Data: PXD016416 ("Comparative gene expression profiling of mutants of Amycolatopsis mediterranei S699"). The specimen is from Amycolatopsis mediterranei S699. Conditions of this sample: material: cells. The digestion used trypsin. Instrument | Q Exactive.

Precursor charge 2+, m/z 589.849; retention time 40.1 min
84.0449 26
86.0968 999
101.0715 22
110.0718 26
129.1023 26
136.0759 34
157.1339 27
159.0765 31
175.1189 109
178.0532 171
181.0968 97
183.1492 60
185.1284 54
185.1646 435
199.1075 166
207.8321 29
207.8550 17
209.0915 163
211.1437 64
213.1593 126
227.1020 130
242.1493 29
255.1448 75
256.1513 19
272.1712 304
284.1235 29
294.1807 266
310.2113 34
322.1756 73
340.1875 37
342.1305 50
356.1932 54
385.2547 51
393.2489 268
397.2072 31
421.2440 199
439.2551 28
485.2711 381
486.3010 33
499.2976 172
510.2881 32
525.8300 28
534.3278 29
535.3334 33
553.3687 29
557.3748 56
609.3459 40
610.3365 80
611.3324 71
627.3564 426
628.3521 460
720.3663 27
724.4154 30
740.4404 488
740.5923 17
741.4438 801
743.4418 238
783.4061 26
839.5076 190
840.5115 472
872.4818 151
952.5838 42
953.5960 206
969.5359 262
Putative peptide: EPIVIQNIPR
Certainty: near certain
Other candidates: none close
Calculated mass: 1177.6819 Da
Matched intensity: 49%
Bond coverage: 8 of 9
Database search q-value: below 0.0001
Protein match: Isocitrate dehydrogenase [NADP] (RAM_04255, A0A9R0U699)
Residues: 110-119
Precursor neutral mass: 1177.683 Da
Order not fixed by the main ion series: E1-P2
What each peak is: 84.04 (immonium E-H2O), 86.10 (immonium L/I), 101.07 (immonium Q), 175.12 (y1+), 183.15 (PI-CO internal), 185.16 (IV-CO internal), 199.11 (a2+), 209.09 (b2-H2O+), 211.14 (PI internal), 213.16 (IV internal), 227.10 (b2+), 242.15 (IQ internal), 255.14 (y2-NH3+), 272.17 (y2+), 310.21 (PIV internal), 322.18 (b3-H2O+), 340.19 (b3+), 356.19 (IQN internal), 385.25 (y3+), 421.24 (b4-H2O+), 439.26 (b4+), 499.30 (y4+), 534.33 (b5-H2O+), 627.36 (y5+), 740.44 (y6+), 839.51 (y7+), 952.58 (y8+)